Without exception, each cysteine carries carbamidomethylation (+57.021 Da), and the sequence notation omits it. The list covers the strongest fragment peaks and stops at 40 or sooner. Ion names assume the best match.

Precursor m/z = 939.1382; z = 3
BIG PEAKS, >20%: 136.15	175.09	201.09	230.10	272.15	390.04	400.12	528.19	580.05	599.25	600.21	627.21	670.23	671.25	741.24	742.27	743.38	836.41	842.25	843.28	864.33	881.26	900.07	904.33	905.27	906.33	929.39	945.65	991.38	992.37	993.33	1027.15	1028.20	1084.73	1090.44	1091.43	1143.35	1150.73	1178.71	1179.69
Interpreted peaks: 175.09 [y1]; 272.15 [y2]; 400.12 [y3]; 528.19 [y4]; 599.25 [y5]; 670.23 [y6]; 741.24 [y7]; 904.33 [y8]; 991.38 [y9]; 1090.44 [y10]; 881.26 [b9]; 1143.35 [b11]; 864.33 [b9-NH3]; 600.21 [y5 13C]; 671.25 [y6 13C]; 742.27 [y7 13C]; 905.27 [y8 13C]; 992.37 [y9 13C]; 1091.43 [y10 13C]
Match: LTSPPTANVFDPAGAGGATVSYAAAQQPR (prob. 90%)
Mods: none
Elemental formula: C123H191N35O41
Share of listed intensity explained: 59%
Bond coverage: 12 of 28
Organism: Drosophila melanogaster
Order not shown by the fragments: L1-V9, F10-D11, P12-T19

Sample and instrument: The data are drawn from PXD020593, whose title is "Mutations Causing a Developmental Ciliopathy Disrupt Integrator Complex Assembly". Organisms in this study: Drosophila melanogaster and Homo sapiens. Conditions of this sample: strain: S2. Enzyme: trypsin. Acquisition was done on Orbitrap Fusion. Fragments were measured at unit resolution, so match them within 0.5 m/z.